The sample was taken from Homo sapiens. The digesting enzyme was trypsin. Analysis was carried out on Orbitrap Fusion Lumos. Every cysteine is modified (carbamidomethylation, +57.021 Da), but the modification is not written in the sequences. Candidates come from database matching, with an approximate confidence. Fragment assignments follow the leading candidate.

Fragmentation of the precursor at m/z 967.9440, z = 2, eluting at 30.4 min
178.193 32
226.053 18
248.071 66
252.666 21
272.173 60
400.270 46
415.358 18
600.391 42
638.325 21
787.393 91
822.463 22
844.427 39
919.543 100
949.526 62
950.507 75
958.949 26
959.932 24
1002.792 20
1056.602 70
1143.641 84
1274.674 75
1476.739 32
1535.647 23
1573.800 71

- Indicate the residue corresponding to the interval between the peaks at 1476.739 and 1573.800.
  The residue matching the gap of 97.061 is proline (P), residue mass 97.053.

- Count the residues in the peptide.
  A total of 17 residues.

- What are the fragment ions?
  y2 (272.173) | y3 (400.270) | y5 (600.391) | y8 (919.543) | y9 (1056.602) | y10 (1143.641) | y11 (1274.674) | y13 (1476.739) | y14 (1573.800) | y14++ (787.393) | y15++ (844.427) | b2 (248.071) | b14 (1535.647) | parent-H2O++ (958.949)

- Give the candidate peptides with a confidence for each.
  SCNPSDMSHGYVTVKPR 0.99